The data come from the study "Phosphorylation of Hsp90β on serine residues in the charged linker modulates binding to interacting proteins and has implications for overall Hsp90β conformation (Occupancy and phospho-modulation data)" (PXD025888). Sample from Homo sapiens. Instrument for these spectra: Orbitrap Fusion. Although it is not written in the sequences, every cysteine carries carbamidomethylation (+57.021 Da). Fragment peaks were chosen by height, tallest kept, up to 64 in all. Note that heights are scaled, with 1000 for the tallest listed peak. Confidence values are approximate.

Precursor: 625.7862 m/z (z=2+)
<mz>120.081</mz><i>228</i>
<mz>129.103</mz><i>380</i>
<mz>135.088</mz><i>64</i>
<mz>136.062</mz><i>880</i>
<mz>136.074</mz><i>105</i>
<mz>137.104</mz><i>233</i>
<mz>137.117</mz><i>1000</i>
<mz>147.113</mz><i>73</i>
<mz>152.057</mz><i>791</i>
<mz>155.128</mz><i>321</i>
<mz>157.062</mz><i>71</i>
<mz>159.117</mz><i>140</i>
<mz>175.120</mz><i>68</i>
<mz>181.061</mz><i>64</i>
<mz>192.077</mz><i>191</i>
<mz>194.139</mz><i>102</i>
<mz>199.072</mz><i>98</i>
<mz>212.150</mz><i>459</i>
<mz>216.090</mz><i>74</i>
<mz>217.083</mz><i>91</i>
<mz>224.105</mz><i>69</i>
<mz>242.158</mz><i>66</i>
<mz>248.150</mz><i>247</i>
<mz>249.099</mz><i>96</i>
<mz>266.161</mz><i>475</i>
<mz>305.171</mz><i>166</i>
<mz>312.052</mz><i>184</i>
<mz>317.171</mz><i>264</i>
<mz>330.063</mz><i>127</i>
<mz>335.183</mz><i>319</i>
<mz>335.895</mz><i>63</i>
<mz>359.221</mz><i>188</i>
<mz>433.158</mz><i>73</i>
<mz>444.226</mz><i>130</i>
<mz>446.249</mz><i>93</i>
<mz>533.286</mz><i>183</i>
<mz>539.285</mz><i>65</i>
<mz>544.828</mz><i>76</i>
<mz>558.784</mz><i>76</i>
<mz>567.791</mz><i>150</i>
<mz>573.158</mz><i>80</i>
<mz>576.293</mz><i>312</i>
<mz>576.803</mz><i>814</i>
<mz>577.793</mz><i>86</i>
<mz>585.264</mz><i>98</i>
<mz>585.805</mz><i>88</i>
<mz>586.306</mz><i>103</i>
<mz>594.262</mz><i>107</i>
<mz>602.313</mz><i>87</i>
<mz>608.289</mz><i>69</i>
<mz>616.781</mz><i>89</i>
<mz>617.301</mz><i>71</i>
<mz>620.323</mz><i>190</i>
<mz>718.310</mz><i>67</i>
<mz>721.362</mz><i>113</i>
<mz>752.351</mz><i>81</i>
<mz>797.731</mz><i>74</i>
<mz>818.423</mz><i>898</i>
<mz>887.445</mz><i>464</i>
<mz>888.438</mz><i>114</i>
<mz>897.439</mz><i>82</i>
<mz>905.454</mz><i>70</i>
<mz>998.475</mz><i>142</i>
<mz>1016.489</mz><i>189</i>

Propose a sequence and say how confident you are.
K(+8)ES(ph)PTSSSFGK(+8)
Confidence in the match: high, 99%

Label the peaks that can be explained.
120.081 Imm-F, 137.117 y1-H2O, 155.128 y1, 194.139 y2-H2O, 212.150 y2, 248.150 b2-H2O, 266.161 b2, 335.183 b3-H3PO4, 359.221 y3, 433.158 b3, 444.226 y9-H3PO4²⁺, 446.249 y4, 533.286 y5, 576.803 parent-H3PO4²⁺, 602.313 y6-H2O, 616.781 parent-H2O²⁺, 620.323 y6, 718.310 b6, 721.362 y7, 818.423 y8, 887.445 y9-H3PO4, 888.438 y9-H3PO4 isotope, 998.475 b10-H3PO4, 1016.489 y10-H3PO4

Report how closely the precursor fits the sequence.
The calculated value is m/z 625.7854, and the resulting error is +1.3 ppm.

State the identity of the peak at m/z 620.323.
The peak at m/z 620.323 is y6: the last 6 residues (SSSFGK), charge 1+.

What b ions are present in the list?
b2, b3 and b6.

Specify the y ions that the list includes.
y1, y2, y3, y4, y5, y6, y7 and y8.